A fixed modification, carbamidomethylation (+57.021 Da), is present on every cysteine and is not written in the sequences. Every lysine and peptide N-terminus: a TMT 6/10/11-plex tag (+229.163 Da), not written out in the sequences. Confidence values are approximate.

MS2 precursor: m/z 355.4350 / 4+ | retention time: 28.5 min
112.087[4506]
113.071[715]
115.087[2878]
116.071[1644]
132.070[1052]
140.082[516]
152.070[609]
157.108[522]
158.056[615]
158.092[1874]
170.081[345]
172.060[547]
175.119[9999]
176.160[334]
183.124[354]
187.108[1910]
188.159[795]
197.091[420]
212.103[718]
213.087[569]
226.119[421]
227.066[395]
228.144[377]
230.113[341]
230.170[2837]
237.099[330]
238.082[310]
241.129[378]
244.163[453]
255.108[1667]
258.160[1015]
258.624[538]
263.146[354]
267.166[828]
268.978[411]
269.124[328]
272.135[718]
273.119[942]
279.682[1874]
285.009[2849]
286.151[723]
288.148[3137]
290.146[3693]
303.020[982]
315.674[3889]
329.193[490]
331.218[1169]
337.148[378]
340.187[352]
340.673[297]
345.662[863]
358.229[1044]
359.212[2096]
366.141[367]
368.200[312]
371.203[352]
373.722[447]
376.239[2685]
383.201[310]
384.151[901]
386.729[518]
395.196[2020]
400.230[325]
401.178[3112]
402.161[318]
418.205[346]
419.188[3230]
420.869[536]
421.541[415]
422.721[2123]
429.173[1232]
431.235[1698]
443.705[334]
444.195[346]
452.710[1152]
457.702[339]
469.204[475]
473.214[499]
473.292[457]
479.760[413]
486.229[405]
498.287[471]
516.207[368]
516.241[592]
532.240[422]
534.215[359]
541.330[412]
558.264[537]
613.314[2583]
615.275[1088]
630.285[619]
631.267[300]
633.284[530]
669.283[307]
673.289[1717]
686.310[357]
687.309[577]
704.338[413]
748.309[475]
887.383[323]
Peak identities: y1 +R at 175.119 | y2 +D at 290.146 | y3 +E at 419.188 | y4^2 +R at 288.148 | y5^2 +D at 345.662 | y6^2 +V at 395.196 | y7^2 +D at 452.710 | b1 +E at 359.212 | b2^2 +R at 258.160 | b3^2 +D at 315.674 | b5^2 +VD at 422.721 | y1-H2O at 157.108 | y1-NH3 at 158.092 | y2-H2O at 272.135 | y2-NH3 at 273.119 | y3-H2O at 401.178 | y3-NH3 at 402.161 | y4-NH3 at 558.264 | y5-NH3 at 673.289 | y5-NH3^2 at 337.148 | y7-NH3 at 887.383 | y7-H2O^2 at 443.705 | y7-NH3^2 at 444.195 | b2-NH3 at 498.287 | b3-NH3 at 613.314 | a1 at 331.218 | internal RE at 286.151 | internal RDV at 371.203 | internal RDVD at 486.229 | internal DRED at 516.207 | immonium R-NH3 at 112.087 | whole tag at 230.170
Ranking:
#1 ERDVDREDR	near certain
Calculated monoisotopic mass: 1417.7113 Da | Bonds covered: 8 of 8 | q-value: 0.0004 | Source protein: Eukaryotic translation initiation factor 3 subunit A (EIF3A, Q14152) | Position in protein: 1230-1238 | Observed mass: 1417.711 Da

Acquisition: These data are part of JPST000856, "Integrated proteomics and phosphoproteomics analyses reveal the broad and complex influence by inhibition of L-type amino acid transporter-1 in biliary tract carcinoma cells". Source species: Homo sapiens. Sample conditions: strain: KKU-100; material: biliary tract cancer cells; extract: whole proteome. Cleaved with trypsin. What were the spectra measured on? Q Exactive.